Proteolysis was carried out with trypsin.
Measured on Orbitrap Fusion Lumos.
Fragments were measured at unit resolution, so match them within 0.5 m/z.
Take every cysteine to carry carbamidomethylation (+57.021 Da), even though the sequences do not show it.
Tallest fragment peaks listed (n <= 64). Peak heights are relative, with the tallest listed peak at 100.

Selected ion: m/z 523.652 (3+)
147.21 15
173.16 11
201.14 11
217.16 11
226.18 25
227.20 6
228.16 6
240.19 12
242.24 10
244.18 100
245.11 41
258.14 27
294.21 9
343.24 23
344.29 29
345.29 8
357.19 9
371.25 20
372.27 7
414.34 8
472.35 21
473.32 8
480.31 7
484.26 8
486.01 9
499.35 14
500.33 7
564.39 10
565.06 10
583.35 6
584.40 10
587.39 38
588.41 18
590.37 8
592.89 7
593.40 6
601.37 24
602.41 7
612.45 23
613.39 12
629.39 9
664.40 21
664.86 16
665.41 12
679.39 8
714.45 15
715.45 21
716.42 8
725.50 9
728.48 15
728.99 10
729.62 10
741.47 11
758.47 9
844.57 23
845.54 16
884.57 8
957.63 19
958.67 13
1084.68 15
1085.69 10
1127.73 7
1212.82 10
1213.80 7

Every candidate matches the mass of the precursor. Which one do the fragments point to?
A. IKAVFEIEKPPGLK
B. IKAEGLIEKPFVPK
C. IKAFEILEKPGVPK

Answer: B
Count of matched b and y ions: 6 for A, 17 for B and 8 for C.

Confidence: firm
Interpreted peaks:
* 147.21 = y1
* 244.18 = y2
* 343.24 = y3
* 587.39 = y5
* 294.21 = y5(2+)
* 715.45 = y6
* 844.57 = y7
* 957.63 = y8
* 1127.73 = y10
* 564.39 = y10(2+)
* 664.40 = y12(2+)
* 728.48 = y13(2+)
* 242.24 = b2
* 499.35 = b5
* 612.45 = b6
* 725.50 = b7
* 226.18 = y2-H2O
* 472.35 = y4-H2O
* 584.40 = a6
* 588.41 = y5+i
* 613.39 = b6+i
* 716.42 = y6+i
* 845.54 = y7+i
* 958.67 = y8+i